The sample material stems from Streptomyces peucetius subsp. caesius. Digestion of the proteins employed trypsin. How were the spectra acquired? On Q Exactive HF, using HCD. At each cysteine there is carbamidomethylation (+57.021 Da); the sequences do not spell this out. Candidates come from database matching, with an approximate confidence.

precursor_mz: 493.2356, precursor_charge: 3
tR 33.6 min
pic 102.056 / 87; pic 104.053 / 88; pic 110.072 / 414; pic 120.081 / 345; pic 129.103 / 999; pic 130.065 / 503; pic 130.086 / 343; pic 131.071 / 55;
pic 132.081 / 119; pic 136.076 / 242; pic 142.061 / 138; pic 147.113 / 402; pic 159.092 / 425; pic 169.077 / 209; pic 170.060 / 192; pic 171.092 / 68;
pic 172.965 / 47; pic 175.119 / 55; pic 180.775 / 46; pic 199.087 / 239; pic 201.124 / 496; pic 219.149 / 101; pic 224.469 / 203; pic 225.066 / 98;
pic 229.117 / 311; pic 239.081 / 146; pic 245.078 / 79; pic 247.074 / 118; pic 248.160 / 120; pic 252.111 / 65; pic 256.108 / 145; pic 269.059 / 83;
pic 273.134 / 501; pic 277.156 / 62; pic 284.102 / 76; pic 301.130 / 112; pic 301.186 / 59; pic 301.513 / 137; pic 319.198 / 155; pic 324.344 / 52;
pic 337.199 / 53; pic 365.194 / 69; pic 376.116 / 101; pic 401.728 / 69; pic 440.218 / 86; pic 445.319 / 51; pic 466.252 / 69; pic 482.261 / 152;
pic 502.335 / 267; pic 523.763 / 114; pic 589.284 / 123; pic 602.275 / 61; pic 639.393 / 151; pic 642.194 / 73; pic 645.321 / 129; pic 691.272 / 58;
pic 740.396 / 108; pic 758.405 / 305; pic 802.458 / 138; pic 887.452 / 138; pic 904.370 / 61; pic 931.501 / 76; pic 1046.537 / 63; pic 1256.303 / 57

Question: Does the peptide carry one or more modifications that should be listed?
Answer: No, there is none to report.

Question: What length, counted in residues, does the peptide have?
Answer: It has 12 residues.

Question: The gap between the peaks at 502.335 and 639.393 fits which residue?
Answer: The step is 137.058; histidine (H) has residue mass 137.059 and matches it.

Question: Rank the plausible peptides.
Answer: NWMDEYHGGLKK, 99%

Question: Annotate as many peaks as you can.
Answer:
- 147.113: y1
- 445.319: y4
- 502.335: y5
- 639.393: y6
- 802.458: y7
- 401.728: y7++
- 931.501: y8
- 466.252: y8++
- 1046.537: y9
- 523.763: y9++
- 589.284: y10++
- 301.130: b2
- 129.103: y1-H2O
- 130.086: y1-NH3
- 284.102: b2-NH3
- 273.134: a2
- 252.111: internal-HGG
- 365.194: internal-HGGL
- 376.116: internal-MDE
- 102.056: Imm-E
- 104.053: Imm-M
- 110.072: Imm-H
- 136.076: Imm-Y
- 159.092: Imm-W
Further peaks fit a co-eluting peptide: VELYYATK/2 at m/z 493.76, with b2 229.117, y2 248.160, y3 319.198, y4 482.261, y5 645.321, y6 758.405, y7 887.452